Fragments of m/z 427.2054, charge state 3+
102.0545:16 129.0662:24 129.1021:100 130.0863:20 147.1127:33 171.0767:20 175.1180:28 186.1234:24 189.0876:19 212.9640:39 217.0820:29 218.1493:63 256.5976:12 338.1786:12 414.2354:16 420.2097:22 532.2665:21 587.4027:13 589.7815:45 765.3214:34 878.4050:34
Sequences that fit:
  TDGKISEESDAK [99%]
Mods: none | Calculated monoisotopic mass: 1278.5939 Da | Error: +0.3 ppm | Intensity explained: 76% | Cleavages seen: 7 of 11 | Stretches of unproven order: G3-K4, S6-E8, S9-D10
Peak annotations: 102.05 [immonium E]; 129.10 [y1-H2O]; 130.09 [y1-NH3]; 147.11 [y1]; 186.12 [internal-GK]; 189.09 [a2]; 217.08 [b2]; 218.15 [y2]; 414.24 [internal-DGKI]; 420.21 [y4]; 532.27 [y10^2]; 589.78 [y11^2]; 765.32 [y7]; 878.41 [y8]

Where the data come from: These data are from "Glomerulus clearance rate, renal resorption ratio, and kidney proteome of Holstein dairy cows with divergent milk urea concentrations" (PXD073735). The specimen is from Bos taurus. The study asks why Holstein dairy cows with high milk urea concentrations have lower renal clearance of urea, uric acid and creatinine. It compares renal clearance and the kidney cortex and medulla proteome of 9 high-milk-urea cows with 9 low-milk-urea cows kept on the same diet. Sample details: strain: German Holstein; material: kidney cortex and medulla; medium: total mixed ration, 15% crude protein. The protease here was trypsin. Spectra were acquired on Q Exactive HF.